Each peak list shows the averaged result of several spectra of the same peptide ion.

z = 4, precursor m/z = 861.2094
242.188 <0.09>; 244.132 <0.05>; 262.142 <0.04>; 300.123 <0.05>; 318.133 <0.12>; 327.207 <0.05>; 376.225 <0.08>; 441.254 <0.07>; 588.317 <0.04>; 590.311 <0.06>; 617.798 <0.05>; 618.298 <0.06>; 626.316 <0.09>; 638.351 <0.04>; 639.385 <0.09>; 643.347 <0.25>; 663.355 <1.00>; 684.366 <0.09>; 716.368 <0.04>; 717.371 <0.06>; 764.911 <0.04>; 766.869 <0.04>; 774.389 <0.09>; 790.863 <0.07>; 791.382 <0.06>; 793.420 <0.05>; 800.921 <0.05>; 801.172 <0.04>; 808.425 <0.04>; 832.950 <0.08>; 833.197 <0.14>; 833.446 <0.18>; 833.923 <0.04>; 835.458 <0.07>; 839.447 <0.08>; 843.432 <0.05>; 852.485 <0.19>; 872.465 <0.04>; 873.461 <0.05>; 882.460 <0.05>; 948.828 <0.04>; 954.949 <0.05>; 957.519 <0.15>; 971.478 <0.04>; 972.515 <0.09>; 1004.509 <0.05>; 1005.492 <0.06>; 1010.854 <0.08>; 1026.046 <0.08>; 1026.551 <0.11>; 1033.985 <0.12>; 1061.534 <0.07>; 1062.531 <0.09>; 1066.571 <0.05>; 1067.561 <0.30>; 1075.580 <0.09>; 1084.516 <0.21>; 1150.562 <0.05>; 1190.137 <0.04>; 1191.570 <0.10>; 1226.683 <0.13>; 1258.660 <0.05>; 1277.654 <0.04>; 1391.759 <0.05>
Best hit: LKGLDASIEHDIVHGLQALPSRIEQMLSQDK
Match confidence: 0.90
PTMs: none; Formula: C149H249N43O48S; From protein: Glutamine--fructose-6-phosphate aminotransferase [isomerizing] (glmS, P17169); Order not fixed by the main ion series: G3-L4, S7-I12, A18-L19, P20-M26, L27-Q29, D30-K31
Interpreted peaks:
* 242.188 = b2
* 244.132 = y2-H2O
* 262.142 = y2
* 590.311 = y5
* 638.351 = b12-NH3^2+
* 684.366 = y18^3+
* 716.368 = y12^2+
* 717.371 = y19^3+
* 764.911 = b14^2+
* 793.420 = b15^2+
* 800.921 = y29^4+
* 801.172 = y29^4+ isotope
* 808.425 = y14^2+
* 832.950 = y30^4+
* 833.197 = y30^4+ isotope
* 833.446 = y30^4+ 2nd isotope
* 872.465 = y15^2+
* 948.828 = y25^3+
* 957.519 = y17^2+
* 972.515 = y26^3+
* 1010.854 = y27^3+
* 1026.046 = y18^2+
* 1026.551 = y18^2+ isotope
* 1066.571 = y19-H2O^2+
* 1067.561 = y29^3+
* 1075.580 = y19^2+
* 1391.759 = b13

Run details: Sampled organism(s): Escherichia coli. The fragmentation method was HCD.